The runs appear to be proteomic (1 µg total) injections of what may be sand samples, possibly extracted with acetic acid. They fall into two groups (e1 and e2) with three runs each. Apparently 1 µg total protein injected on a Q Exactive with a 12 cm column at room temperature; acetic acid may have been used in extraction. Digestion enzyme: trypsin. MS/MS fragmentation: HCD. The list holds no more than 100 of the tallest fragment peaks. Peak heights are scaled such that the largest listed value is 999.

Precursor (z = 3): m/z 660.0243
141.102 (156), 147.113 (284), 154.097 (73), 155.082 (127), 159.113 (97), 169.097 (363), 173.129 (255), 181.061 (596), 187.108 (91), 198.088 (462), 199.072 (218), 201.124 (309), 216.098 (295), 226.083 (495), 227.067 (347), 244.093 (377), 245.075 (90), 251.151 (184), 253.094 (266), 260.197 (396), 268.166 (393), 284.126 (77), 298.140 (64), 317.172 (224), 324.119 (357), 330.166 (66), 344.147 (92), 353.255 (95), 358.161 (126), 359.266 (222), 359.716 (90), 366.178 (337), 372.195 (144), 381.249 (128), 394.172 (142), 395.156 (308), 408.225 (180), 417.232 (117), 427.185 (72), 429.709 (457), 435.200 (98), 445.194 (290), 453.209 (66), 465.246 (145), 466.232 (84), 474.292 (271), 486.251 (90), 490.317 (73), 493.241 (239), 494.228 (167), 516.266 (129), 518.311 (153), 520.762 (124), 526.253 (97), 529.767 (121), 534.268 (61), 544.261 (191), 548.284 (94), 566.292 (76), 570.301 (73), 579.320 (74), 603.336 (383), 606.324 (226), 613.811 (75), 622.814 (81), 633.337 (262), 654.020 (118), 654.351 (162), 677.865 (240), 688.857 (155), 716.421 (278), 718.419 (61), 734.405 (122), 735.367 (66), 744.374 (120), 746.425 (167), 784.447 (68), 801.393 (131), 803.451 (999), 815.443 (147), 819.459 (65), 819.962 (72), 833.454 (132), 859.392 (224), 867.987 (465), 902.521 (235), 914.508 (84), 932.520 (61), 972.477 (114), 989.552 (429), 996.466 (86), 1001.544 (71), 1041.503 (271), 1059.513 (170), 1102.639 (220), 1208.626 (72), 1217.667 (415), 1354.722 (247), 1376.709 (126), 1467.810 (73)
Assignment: QDPAVLHDLSVSLEDVLK 0.99
Molecular formula: C87H144N22O30 | Monoisotopic mass: 1977.0419 Da | Intensity explained: 74% | Cleavages seen: 15 of 17 | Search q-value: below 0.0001 | Neutral mass: 1977.051 Da
Ions assigned: y7 at 803.451; b2-H2O at 226.083; y16++ at 867.987; b8-H2O++ at 429.709; y9 at 989.552; y11 at 1217.667; y2 at 260.197; int PAV at 268.166; y5 at 603.336; b2 at 244.093; int PA at 169.097; b3-NH3 at 324.119; b2-NH3 at 227.067; int LHD at 366.178; int LS at 201.124; b4-NH3 at 395.156; a2 at 216.098; int SLED at 445.194; y1 at 147.113; y6 at 716.421; y4 at 474.292; int HD at 253.094; int PAVLHD at 633.337; int LS-CO at 173.129; y12 at 1354.722; y12++ at 677.865; b5-H2O at 493.241; y8 at 902.521; b6-H2O at 606.324; b8-NH3 at 859.392; y3 at 359.266; y10 at 1102.639; int LH at 251.151; b10-NH3 at 1059.513; b5-NH3 at 494.228; prec-NH3+++ at 654.351; int PA-CO at 141.102; int PAVLH at 518.311; int VLHD at 465.246; b7-H2O++ at 372.195; b4-H2O at 394.172; b15-H2O++ at 801.393; int PAVL at 381.249; int LED at 358.161; y13++ at 734.405; b10-H2O++ at 529.767; b7-NH3 at 744.374; prec-H2O+++ at 654.020; b9-NH3 at 972.477; int SV-CO at 159.113; int EDV at 344.147; int SV at 187.108; int ED at 245.075; b9-H2O++ at 486.251; b12-H2O++ at 622.814; int DPA at 284.126; y13 at 1467.810; y15++ M+1 at 819.962; int SLE at 330.166; int HDLS at 453.209; y15++ at 819.459